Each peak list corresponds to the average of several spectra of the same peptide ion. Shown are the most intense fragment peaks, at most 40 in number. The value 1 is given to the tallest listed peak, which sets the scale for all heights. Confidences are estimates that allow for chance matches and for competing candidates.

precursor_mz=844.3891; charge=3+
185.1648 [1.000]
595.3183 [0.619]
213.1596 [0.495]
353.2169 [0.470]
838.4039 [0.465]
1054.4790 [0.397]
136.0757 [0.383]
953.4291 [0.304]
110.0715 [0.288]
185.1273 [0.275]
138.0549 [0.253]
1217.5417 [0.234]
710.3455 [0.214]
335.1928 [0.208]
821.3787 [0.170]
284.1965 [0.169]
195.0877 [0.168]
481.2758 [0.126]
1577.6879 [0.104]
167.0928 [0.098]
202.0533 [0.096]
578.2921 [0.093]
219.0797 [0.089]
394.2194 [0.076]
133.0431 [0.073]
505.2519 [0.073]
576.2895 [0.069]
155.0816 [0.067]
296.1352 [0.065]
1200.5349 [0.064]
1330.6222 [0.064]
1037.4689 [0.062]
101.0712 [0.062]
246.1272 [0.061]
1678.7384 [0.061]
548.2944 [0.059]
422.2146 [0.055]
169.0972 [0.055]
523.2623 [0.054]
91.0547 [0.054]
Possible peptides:
#1 LVAM(ox)GGIGHTSC(cm)LYTDQDNQPAR(+10), very high, 98%
Modified residues: oxidation on M4, carboxymethylation on C12 and a heavy SILAC label on R23
Formula: C98[13C]6H165N27[15N]4O38S2
Calculated mass: 2530.1456 Da
Matched intensity: 81%
Cleavages seen: 12 of 22
Source protein: Bifunctional aldehyde-alcohol dehydrogenase AdhE (adhE, P0A9Q7)
Organism: Escherichia coli
Order not fixed by the main ion series: L1-V2, M4-C12, P21-A22
Peak annotations:
185.1273: y1+
353.2169: y3+
481.2758: y4+
595.3183: y5+
710.3455: y6+
838.4039: y7+
953.4291: y8+
1054.4790: y9+
1217.5417: y10+
1330.6222: y11+
213.1596: b2+
284.1965: b3+
578.2921: y5-NH3+
821.3787: y7-NH3+
185.1648: a2+
167.0928: int GH-CO
169.0972: int PA
195.0877: int GH
219.0797: int AM(ox)
296.1352: int GHT
101.0712: immonium Q
110.0715: immonium H
136.0757: immonium Y

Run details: Sampled organism(s): Escherichia coli. Tandem mass spectra were obtained by HCD.